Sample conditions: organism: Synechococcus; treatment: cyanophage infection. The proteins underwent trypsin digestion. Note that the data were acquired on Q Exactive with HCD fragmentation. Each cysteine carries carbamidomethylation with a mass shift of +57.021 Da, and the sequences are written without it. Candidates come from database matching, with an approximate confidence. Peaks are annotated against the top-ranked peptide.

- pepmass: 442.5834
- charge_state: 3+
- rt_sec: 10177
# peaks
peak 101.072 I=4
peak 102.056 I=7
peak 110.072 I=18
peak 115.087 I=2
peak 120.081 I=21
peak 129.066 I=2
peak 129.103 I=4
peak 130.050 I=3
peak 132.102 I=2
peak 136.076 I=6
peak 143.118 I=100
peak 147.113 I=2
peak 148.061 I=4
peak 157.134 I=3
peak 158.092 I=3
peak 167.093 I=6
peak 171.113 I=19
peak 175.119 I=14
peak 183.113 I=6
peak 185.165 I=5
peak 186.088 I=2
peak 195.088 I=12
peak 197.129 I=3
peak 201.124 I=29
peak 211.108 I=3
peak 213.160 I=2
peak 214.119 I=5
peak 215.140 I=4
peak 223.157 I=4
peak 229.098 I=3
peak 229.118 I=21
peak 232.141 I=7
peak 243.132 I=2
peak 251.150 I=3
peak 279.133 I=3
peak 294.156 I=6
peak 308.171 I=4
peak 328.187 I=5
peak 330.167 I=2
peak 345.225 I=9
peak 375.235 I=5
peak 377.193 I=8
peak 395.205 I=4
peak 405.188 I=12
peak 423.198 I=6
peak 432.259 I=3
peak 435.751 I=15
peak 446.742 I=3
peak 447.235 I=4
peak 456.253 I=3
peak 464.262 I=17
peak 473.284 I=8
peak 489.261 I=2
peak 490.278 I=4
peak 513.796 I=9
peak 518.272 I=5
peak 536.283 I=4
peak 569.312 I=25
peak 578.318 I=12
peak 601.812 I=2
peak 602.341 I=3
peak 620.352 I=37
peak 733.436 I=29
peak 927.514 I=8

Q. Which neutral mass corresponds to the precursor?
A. Taking the proton mass 1.00728 off the m/z and then multiplying by 3 gives 1324.728 Da.

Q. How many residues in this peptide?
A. 12 residues.

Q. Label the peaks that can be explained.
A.
101.072  immonium Q
102.056  immonium E
110.072  immonium H
120.081  immonium F
143.118  a2
158.092  y1-NH3
167.093  internal GH-CO
171.113  b2
175.119  y1
195.088  internal GH
201.124  internal EV-CO
211.108  internal EV-H2O
215.140  internal IE-CO
223.157  internal HI-CO
229.118  internal EV
232.141  y2
243.132  internal IE
251.150  internal HI
294.156  internal VGH
308.171  internal GHI
345.225  y3
423.198  internal EVGH
435.751  y7++
464.262  y8++
473.284  y4
513.796  y9++
569.312  y10-H2O++
578.318  y10++
620.352  y5
733.436  y6
927.514  y8

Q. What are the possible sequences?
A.
#1 GIEVGHIFQLGR	99%